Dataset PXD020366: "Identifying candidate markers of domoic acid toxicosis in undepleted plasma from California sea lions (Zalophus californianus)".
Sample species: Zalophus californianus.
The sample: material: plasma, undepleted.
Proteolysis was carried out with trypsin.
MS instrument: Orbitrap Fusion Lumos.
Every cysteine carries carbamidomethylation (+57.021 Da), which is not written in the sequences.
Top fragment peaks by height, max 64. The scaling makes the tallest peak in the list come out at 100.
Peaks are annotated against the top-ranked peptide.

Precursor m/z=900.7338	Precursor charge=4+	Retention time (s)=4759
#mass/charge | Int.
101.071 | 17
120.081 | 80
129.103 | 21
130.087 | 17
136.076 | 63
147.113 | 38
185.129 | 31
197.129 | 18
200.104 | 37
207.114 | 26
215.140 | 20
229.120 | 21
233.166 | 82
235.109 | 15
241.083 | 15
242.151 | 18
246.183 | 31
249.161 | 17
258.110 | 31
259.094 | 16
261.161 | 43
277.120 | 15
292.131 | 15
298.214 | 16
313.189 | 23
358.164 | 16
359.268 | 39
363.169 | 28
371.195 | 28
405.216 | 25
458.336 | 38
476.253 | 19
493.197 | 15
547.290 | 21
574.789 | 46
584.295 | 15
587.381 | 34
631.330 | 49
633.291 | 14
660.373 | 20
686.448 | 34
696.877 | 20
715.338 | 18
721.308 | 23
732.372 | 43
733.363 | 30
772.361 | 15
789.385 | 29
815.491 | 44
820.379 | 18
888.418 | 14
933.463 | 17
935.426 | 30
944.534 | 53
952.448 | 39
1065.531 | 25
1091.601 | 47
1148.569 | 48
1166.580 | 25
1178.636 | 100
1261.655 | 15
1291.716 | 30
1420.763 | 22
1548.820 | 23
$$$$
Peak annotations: y10 = 1178.636 | a2 = 233.166 | Imm-F = 120.081 | Imm-Y = 136.076 | y8 = 944.534 | b10-H2O = 1148.569 | y9 = 1091.601 | y7 = 815.491 | b2 = 261.161 | y3 = 359.268 | b8 = 952.448 | y1 = 147.113 | y4 = 458.336 | internal AQ = 200.104 | y5 = 587.381 | y6 = 686.448 | y2 = 246.183 | internal IA = 185.129 | internal QE = 258.110 | y11 = 1291.716 | b8-NH3 = 935.426 | b7 = 789.385 | internal IQE = 371.195 | internal AQY = 363.169 | internal SF-CO = 207.114 | internal QYI = 405.216 | b10 = 1166.580 | b9 = 1065.531 | internal LAQ = 313.189 | y13 = 1548.820 | y12 = 1420.763 | y1-H2O = 129.103 | internal EV = 229.120 | internal IT = 215.140 | internal LAQY = 476.253 | b6-NH3 = 715.338 | internal IQ = 242.151 | internal IT-H2O = 197.129 | y1-NH3 = 130.087 | Imm-Q = 101.071 | internal EEV = 358.164 | internal IIA = 298.214 | internal EE = 259.094 | internal QY = 292.131 | internal SFEE = 493.197 | internal SF = 235.109 | b11-H2O = 1261.655 | internal EE-H2O = 241.083 | b7-NH3 = 772.361 | internal FE = 277.120 | b5 = 633.291
Matches:
  FIEENVGYITIIALAQYIQEISFEEVEVLVK (0.99)
PTMs: none
Molecular formula: C169H263N35O51
Error: -0.0 ppm
Matched intensity: 82%
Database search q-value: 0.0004